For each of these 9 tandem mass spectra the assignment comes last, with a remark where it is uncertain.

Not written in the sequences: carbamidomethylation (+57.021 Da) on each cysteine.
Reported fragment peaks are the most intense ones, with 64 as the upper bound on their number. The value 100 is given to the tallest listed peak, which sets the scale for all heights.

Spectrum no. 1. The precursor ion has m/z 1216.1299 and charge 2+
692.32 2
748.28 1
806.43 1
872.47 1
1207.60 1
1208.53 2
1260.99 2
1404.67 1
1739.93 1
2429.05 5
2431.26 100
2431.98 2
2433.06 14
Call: TAIGSFN(+0.98)GALSTVPVHEMGTTVIK (55%); else something unlisted (45%)
Fragment matches:
b7 692.32
y15^2 806.43
prec-NH3^2 1207.60
y17 1739.93
prec 2431.26

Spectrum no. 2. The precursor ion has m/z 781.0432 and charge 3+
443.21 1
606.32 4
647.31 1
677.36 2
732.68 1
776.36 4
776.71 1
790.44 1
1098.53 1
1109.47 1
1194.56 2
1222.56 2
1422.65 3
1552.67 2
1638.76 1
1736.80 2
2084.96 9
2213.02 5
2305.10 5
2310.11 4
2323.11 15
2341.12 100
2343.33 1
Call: KQADLEKEELAEELASSLSGR + a calcium ion in place of two protons (+37.947 Da) (site open) (40%); else something unlisted (60%)
Fragment matches:
y6 606.32
b11^2 647.31
y7 677.36
b13^2 776.36
y8 790.44
b9 1109.47
b10 1222.56
b12 1422.65
y19 2084.96
y20 2213.02
prec 2341.12

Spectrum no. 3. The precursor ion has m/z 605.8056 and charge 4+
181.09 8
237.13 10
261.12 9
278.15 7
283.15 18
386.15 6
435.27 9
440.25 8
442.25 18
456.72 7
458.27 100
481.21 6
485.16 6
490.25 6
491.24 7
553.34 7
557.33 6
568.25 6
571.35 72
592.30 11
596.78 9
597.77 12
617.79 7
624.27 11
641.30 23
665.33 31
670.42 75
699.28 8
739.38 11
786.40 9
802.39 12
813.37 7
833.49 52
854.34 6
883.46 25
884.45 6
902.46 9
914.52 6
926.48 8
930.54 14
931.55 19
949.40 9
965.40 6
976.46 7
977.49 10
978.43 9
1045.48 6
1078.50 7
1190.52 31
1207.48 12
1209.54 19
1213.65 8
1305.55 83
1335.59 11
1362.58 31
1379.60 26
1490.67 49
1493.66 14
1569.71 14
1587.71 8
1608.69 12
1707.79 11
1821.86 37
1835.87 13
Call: M(+15.99)NLGVGAYRDDN(-17.03)GKPYVLPSVR (30%); else something unlisted (70%)
Fragment matches:
int PY 261.12
y4 458.27
y5-H2O 553.34
y5 571.35
b7-H2O 641.30
y6 670.42
y7 833.49
y8 930.54
b11-H2O 1190.52
b12 1305.55
b13 1362.58
b14 1490.67
b15-H2O 1569.71
b15 1587.71

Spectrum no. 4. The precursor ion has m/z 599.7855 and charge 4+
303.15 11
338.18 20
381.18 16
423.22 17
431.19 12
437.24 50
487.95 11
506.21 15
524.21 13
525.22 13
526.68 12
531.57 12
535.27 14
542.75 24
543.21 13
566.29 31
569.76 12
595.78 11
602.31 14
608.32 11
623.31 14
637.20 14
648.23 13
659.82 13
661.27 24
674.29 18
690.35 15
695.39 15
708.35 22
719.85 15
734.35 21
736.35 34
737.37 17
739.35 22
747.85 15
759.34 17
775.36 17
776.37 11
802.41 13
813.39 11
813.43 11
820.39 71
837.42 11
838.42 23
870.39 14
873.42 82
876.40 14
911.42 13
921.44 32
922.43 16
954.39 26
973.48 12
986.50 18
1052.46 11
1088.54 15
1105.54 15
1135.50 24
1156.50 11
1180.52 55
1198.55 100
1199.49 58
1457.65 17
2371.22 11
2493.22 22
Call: VLHEAEGHIVTCETNT(-18.01)GEVYR (35%); else something unlisted (65%)
Fragment matches:
y5-H2O^2 303.15
y2 338.18
y3 437.24
y4 566.29
y5 623.31
b7 736.35
y7 820.39
b8 873.42
y8 921.44
b9 986.50
b13-H2O 1457.65

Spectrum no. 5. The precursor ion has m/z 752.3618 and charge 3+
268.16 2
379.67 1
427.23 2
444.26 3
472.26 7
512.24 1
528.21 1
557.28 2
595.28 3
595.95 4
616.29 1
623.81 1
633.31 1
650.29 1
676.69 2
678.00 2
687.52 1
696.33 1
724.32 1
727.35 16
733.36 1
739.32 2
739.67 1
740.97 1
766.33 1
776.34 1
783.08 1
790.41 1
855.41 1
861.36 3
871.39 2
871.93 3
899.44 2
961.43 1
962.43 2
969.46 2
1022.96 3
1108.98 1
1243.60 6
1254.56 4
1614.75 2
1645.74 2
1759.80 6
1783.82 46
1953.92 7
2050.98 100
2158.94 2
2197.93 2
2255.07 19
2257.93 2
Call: GFPGLP(+15.99)GPSGEPGKQGPSGSSGER (35%); else something unlisted (65%)
Fragment matches:
int PGL 268.16
a5 444.26
b5 472.26
y10 961.43
y10 iso1 962.43
y13 1243.60
y19 1783.82
y21 1953.92
y22 2050.98
prec 2255.07

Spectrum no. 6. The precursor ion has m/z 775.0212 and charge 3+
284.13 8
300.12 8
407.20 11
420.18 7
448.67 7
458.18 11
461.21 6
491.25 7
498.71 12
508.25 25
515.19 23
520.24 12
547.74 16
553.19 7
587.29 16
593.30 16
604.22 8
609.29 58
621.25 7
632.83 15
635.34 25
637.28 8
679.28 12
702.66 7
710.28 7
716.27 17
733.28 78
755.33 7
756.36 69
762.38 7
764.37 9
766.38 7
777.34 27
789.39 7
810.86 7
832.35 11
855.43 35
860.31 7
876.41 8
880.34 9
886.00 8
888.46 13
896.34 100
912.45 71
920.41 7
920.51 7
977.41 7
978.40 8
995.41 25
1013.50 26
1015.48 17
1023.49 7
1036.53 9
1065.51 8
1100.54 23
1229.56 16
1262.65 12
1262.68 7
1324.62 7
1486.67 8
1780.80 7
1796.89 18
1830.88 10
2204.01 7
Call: W(+31.99)GEAGAEYVVESTGVFTTMEK (80%); else something unlisted (20%)
Fragment matches:
y3 407.20
b4-H2O 458.18
int EYVV 491.25
y4 508.25
b5-H2O 515.19
y5 609.29
b7 733.28
y6 756.36
y7 855.43
b8 896.34
y8 912.45
b9-H2O 977.41
b9-H2O iso1 978.40
b9 995.41
y9 1013.50
y19-H2O^2 1015.48
y10 1100.54
y11 1229.56
y17-NH3 1830.88

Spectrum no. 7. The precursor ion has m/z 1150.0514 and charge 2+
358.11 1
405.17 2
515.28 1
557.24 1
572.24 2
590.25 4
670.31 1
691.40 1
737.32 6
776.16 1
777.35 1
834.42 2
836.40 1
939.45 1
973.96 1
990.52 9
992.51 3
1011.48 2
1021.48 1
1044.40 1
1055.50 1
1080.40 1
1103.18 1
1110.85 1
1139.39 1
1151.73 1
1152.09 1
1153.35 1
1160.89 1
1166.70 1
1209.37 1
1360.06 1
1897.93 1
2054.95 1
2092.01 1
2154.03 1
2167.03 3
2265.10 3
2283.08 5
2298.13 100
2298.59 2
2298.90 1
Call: SGPFGQIFRPDNFVFGQSGAGN (90%)
Modified residues: none; Calculated monoisotopic mass: 2298.0818 Da; Error: +2.8 ppm; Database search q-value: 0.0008; Termini: one end was not made by the enzyme; Order not fixed by the main ion series: S1-F8, P10-F13, G16-Q17, S18-A20
Fragment matches:
y5 405.17
b6-NH3 557.24
y7-H2O 572.24
y7 590.25
b7-NH3 670.31
y8 737.32
b8 834.42
y9 836.40
b17-NH3^2 939.45
b9 990.52
b19-NH3^2 1011.48
b20^2 1055.50
b20-H2O 2092.01
b21 2167.03

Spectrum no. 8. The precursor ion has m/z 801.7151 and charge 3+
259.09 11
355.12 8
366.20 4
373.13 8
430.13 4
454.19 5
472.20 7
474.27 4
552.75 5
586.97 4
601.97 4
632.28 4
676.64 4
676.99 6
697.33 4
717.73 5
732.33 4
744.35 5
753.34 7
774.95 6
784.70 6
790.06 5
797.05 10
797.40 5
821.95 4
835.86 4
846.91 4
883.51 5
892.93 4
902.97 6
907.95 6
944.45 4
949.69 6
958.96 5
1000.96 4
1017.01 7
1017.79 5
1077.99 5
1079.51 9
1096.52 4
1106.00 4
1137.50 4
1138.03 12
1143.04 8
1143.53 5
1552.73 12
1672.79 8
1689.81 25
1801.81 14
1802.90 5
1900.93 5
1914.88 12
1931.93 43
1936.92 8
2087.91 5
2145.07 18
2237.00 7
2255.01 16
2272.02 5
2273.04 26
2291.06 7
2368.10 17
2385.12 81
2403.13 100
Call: EENVEIHQTLDQTLLELNNL, carrying a calcium ion in place of two protons (+37.947 Da) at an undetermined site (40%); else something unlisted (60%)
Fragment matches:
b2 259.09
b3-H2O 355.12
b3 373.13
b4-H2O 454.19
b4 472.20
y6 753.34
y15-H2O^2 892.93
b18^2 1079.51
y13 1552.73
y14-NH3 1672.79
y14 1689.81
y15 1802.90
y16-NH3 1914.88
y16 1931.93
y18 2145.07
b19-NH3 2255.01
b19 2272.02
prec 2403.13

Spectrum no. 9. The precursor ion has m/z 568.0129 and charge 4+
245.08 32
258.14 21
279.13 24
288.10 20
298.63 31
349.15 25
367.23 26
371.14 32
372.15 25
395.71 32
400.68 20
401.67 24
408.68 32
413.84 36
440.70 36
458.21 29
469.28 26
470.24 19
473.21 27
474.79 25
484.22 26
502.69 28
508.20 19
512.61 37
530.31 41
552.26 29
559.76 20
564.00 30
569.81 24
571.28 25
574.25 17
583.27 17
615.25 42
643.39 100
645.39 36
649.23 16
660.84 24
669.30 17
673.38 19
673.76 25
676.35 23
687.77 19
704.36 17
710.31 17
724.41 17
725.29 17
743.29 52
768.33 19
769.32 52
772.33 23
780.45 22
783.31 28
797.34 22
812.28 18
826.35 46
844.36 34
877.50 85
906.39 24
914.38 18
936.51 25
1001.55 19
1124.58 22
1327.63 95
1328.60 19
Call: QMEKDE(-18.01)TVSDCSPHIANIGR (20%); else QMEKDET(-18.01)VSDCSPHIANIGR (10%); else QMEKD(-18.01)ETVSDCSPHIANIGR (5%); else something unlisted (65%)
Localization is not certain.
Fragment matches, assuming the first:
b3-H2O 371.14
b6^2 372.15
y5 530.31
b5-NH3 615.25
y6 643.39
b12-H2O^2 687.77
b6-H2O 725.29
b6 743.29
y7 780.45
b7-H2O 826.35
b7 844.36
y8 877.50
y10 1124.58

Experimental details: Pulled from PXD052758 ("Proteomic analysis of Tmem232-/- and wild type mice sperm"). Sample organism: Mus musculus. Proteolysis was carried out with trypsin. Source instrument: timsTOF Pro. Processing: isotope clusters collapsed and converted to charge 1; other peaks left as measured.